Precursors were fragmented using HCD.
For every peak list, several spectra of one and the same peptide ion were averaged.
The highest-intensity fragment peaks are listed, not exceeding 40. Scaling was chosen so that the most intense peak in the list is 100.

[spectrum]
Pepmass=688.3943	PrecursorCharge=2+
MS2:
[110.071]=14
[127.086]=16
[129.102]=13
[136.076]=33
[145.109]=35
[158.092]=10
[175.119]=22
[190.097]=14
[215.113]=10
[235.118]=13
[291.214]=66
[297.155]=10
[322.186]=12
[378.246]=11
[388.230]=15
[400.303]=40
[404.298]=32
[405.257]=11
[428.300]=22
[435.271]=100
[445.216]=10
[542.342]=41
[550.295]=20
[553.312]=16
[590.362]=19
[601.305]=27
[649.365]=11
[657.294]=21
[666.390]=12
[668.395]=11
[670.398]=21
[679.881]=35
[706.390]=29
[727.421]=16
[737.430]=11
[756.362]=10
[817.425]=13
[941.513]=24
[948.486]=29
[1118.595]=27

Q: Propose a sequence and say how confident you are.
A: [+144.1021]-IGLNQGVDIFR
Confidence: 99%

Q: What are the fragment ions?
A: 145.109 (whole tag); 158.092 (y1-NH3); 175.119 (y1); 322.186 (y2); 400.303 (a3); 428.300 (b3); 435.271 (y3); 542.342 (b4); 550.295 (y4); 649.365 (y5); 670.398 (b5); 679.881 (p-NH3^2); 706.390 (y6); 727.421 (b6); 817.425 (y7-NH3); 941.513 (b8); 948.486 (y8); 1118.595 (y10)